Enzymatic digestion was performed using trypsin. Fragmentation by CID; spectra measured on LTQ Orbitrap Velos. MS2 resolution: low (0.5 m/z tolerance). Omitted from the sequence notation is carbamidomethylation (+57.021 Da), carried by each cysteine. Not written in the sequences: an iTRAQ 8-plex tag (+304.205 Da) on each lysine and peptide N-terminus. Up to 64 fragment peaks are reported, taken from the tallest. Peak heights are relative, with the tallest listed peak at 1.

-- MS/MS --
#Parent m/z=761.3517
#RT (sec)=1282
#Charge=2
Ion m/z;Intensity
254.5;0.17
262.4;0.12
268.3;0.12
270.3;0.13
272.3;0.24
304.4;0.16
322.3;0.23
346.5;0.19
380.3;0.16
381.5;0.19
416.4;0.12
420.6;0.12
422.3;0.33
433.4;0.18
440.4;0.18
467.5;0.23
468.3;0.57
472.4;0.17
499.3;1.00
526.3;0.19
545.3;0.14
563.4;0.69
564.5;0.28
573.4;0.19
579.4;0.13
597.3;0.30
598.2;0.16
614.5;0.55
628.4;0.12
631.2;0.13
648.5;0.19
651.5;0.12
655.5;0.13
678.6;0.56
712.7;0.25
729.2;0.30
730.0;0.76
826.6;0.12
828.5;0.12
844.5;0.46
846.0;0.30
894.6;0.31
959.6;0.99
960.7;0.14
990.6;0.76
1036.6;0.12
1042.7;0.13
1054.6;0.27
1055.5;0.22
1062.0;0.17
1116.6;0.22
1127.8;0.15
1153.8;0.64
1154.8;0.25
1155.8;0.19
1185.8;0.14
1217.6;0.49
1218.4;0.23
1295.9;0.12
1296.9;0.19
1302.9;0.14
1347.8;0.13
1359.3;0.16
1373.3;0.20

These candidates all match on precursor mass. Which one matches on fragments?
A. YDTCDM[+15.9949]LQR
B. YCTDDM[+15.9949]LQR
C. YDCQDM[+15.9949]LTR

YCTDDM[+15.9949]LQR, choice B.

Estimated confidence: very strong
Assignments: y3 416.4, a1 440.4, b1 468.3, y4 563.4, y4 iso1 564.5, b2 628.4, y5 678.6, b4-H2O 826.6, b4 844.5, y7 894.6, b5 959.6, b5 iso1 960.7, y8-H2O 1036.6, y8 1054.6, y8 iso1 1055.5, b8 1347.8